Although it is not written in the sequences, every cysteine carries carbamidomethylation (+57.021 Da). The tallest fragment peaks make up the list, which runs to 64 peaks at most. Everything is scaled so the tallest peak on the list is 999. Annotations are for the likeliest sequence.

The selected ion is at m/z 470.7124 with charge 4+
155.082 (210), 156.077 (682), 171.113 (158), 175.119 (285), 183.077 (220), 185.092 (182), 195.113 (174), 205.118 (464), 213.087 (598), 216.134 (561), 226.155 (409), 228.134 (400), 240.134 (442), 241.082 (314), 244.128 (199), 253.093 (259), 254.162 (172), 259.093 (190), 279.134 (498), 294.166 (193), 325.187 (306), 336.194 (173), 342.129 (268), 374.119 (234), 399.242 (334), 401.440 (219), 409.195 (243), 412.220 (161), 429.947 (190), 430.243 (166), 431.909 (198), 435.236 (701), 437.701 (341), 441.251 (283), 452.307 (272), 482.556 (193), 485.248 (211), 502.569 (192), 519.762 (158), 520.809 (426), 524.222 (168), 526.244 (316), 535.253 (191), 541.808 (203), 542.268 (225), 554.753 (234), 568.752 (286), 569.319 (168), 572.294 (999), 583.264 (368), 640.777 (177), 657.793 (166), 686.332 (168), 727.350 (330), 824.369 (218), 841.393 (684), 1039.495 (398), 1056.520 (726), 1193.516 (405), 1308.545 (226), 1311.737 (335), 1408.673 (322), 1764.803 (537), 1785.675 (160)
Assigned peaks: y2 +PY at 279.134, y3 +R at 435.236, y4 +H at 572.294, y6 +GG at 686.332, y16 at 1764.803, b2 +DH at 253.093, b3 +R at 409.195, b4 +D at 524.222, b13 at 1308.545
What it could be: {"DHRDNDRNGGGGGHRPY": "confident, 99%"}
Modifications: none
Error: -0.7 ppm
Matched intensity: 19%
Backbone bonds with an ion: 8 of 16
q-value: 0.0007
Protein: RRM domain-containing protein (rsp-8, Q9XTZ2)
Organism: Caenorhabditis elegans
Precursor neutral mass: 1878.820 Da
Order not shown by the fragments: N5-G11, P16-Y17

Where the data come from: This sample is of Caenorhabditis elegans origin. Conditions of this sample: strain: syp-4::ha(ie29); gfp::cosa-1(meIs8); genotype: HA-tagged SYP-4, GFP-tagged COSA-1; material: meiotic nuclei from germline; time: young adult (48 hours after L1); medium: peptone-enriched nematode growth medium with E. coli OP50; treatment: bait: anti-HA antibody (SYP-4::HA); extract: anti-HA immunoprecipitation, in-gel digestion. Protease for the digest: chymotrypsin.